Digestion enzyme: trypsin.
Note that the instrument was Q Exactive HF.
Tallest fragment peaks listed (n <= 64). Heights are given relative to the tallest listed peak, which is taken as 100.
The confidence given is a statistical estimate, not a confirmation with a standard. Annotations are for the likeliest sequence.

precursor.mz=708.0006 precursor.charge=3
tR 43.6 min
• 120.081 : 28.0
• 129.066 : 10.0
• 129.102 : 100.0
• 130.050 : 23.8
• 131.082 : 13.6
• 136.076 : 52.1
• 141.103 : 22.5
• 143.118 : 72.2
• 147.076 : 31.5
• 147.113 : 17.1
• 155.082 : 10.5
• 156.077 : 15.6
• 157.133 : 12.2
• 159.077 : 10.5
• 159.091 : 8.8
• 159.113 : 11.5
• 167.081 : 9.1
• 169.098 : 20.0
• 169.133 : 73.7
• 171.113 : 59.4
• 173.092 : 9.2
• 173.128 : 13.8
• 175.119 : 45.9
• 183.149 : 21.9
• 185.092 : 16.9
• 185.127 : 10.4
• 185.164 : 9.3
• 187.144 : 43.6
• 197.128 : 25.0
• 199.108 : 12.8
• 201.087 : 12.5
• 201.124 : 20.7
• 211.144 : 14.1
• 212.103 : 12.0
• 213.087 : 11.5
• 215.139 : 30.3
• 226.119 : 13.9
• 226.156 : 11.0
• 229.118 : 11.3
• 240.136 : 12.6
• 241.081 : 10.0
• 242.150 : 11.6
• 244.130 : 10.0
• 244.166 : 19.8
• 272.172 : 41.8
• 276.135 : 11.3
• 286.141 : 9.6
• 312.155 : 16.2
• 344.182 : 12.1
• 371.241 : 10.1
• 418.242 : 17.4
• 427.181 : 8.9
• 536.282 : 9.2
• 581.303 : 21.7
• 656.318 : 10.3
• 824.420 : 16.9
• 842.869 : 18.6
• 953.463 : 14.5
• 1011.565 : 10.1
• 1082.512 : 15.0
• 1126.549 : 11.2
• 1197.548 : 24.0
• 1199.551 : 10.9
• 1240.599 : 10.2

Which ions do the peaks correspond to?
Imm-Y 136.076, a2 143.118, b2 171.113, y1 175.119, internal-SGV-H2O 226.119, b3 242.150, internal-SGV 244.130, internal-GLD 286.141, internal-PVD 312.155, y4 418.242, internal-PVDD 427.181, y5 581.303, y7 824.420, y15²⁺ 842.869, y8 953.463, y9 1082.512, y10 1197.548

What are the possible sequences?
GLAPVDDSGLDEEDKYSGVR (confidence 99%)

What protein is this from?
PAB1 binding protein (Pbp1), putative (AFUA_1G09630, Q4WTE0, Aspergillus fumigatus), residues 234 to 253; it is shared, with other genes numbering 1.